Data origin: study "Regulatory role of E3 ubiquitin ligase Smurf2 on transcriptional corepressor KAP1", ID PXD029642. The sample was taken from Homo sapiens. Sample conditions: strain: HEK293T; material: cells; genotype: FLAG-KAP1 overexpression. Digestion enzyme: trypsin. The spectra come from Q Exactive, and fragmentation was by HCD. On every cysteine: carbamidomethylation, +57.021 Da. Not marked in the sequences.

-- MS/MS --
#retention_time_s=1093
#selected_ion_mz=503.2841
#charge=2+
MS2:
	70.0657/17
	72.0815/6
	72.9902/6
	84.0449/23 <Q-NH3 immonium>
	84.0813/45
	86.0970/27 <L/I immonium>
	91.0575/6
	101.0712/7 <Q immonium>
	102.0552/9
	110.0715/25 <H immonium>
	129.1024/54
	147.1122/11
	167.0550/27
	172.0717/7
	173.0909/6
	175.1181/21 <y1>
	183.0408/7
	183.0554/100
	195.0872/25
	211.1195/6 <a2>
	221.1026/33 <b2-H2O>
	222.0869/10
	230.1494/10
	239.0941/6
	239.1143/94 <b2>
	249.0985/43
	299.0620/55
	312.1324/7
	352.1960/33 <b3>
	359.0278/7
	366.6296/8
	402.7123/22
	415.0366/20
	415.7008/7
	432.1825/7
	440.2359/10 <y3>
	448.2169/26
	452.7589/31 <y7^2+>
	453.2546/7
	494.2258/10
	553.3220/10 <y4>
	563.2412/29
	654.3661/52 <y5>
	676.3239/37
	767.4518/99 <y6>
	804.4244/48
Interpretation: THLTLHQR [99%]
Modifications: none
Precursor mass error: +2.1 ppm
Matched intensity: 41%
Backbone bonds with an ion: 6 of 7